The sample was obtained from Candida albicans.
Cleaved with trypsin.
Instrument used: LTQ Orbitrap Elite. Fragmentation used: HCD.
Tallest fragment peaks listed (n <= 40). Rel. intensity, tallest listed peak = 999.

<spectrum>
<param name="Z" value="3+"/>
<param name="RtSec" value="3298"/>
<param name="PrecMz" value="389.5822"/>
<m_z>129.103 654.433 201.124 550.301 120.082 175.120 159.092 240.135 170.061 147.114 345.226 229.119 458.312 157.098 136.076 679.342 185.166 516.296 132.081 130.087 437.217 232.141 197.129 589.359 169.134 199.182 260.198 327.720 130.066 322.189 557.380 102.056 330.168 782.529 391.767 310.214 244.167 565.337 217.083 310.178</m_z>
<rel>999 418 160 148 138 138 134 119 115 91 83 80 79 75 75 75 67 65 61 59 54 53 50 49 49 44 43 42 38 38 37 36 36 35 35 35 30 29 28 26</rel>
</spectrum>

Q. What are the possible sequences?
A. GVVEKPVLLGR (very strong, 99%)

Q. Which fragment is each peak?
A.
- Imm-E, 102.056
- a2, 129.103
- b2, 157.098
- internal PV-CO, 169.134
- y1, 175.120
- internal PV, 197.129
- internal VE-CO, 201.124
- internal VE, 229.119
- y2, 232.141
- internal PVL, 310.214
- y6 2+, 327.720
- y3, 345.226
- y7 2+, 391.767
- y4, 458.312
- y5, 557.380
- y6, 654.433
- y7, 782.529